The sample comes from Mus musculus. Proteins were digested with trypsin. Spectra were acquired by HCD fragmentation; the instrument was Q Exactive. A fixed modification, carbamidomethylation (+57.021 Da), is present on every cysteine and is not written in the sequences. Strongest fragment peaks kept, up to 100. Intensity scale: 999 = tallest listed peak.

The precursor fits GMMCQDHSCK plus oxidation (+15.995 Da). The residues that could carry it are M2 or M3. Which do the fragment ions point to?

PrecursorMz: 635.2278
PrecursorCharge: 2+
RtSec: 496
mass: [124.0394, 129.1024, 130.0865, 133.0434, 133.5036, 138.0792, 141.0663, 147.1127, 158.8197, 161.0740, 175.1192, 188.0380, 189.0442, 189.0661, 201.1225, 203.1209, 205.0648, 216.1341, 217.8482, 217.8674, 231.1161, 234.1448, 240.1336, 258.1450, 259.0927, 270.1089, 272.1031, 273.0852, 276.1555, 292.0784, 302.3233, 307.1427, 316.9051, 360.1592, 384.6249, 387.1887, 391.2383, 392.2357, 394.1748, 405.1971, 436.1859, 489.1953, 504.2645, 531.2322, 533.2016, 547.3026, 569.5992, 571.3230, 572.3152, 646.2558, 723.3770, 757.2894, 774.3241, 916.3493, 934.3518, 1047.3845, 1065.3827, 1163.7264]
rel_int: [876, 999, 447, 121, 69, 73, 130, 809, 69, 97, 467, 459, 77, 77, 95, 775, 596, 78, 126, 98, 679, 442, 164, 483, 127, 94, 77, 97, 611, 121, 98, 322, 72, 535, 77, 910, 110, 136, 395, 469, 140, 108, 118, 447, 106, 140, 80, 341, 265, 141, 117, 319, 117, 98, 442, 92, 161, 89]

The site of modification is M2; the peptide is GM[+15.9949]MCQDHSCK. b2 at 205.0648, y8^2 at 533.2016 and y8 at 1065.3827 will fit M2 but will not fit M3.

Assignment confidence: 99%
Explained peaks:
| m/z | ion |
|---|---|
| 129.1024 | y1-H2O |
| 130.0865 | y1-NH3 |
| 133.0434 | Imm-C(cam) |
| 141.0663 | b2-CH4SO |
| 147.1127 | y1 |
| 205.0648 | b2 |
| 307.1427 | y2 |
| 394.1748 | y3 |
| 531.2322 | y4 |
| 533.2016 | y8^2 |
| 646.2558 | y5 |
| 757.2894 | y6-NH3 |
| 774.3241 | y6 |
| 916.3493 | y7-H2O |
| 934.3518 | y7 |
| 1047.3845 | y8-H2O |
| 1065.3827 | y8 |